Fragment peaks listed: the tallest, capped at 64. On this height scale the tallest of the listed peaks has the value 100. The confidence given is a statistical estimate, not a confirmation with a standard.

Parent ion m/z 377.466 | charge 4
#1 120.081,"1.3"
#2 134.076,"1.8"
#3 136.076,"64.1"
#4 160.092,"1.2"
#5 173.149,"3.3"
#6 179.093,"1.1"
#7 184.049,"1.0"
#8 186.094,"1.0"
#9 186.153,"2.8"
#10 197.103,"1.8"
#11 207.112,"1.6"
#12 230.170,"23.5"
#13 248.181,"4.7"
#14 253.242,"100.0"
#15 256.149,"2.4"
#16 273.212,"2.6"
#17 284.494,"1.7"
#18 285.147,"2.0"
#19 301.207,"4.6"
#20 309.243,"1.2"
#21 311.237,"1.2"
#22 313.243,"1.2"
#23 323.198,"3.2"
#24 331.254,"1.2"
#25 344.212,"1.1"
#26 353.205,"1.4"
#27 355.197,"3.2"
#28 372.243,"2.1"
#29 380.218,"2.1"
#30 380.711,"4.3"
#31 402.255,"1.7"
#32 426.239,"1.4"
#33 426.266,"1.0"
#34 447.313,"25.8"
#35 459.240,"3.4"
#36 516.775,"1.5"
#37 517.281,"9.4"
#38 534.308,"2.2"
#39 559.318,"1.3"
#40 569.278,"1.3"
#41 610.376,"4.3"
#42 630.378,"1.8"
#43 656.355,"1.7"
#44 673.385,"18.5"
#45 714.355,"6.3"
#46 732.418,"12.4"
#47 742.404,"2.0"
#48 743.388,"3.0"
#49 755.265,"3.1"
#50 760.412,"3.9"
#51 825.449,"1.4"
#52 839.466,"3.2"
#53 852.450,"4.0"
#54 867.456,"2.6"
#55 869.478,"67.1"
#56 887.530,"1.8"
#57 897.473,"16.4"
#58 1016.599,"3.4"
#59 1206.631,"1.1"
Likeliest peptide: (+229.16)-ATDRSHYAK(+229.16) (prob. 0.99)
Modifications: a TMT 6/10/11-plex tag on the N-terminus and a TMT 6/10/11-plex tag on K9; Share of listed intensity explained: 59%; Bond coverage: 7 of 8; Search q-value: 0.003; Source protein: Protein-L-isoaspartate(D-aspartate) O-methyltransferase (PCMT1, P22061); Residues: 34-42; Measured neutral mass: 1505.835 Da; Termini: one end was not made by the enzyme
Interpreted peaks: y2 (447.313), y3 (610.376), y8 (1206.631), b1 (301.207), b2 (402.255), b3 (517.281), b4 (673.385), b5 (760.412), b5^2 (380.711), b6 (897.473), b4-17 (656.355), b5-18 (742.404), b5-17 (743.388), a1 (273.212), a5 (732.418), a6 (869.478), Y immonium (136.076), intact tag (230.170)

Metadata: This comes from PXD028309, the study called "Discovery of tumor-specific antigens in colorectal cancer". Material from Homo sapiens was analysed. The study searches for MHC class I-presented tumor-specific antigens in colorectal cancer using a proteogenomic approach with personalized RNA-seq databases. Immunopeptidomes were profiled from colorectal cancer cell lines (four TMT-multiplexed technical replicates per line) and from patient tumors with matched normal adjacent tissue multiplexed in one run per patient. Conditions of this sample: material: colon tissue (tumor and matched normal adjacent tissue); clinical group: colorectal cancer patient; extract: MHC class I immunoprecipitation (W6/32); tmt channels: normal adjacent tissue (126) and tumor (127N). Digestion was done with trypsin. The spectra were recorded on Orbitrap Exploris 480.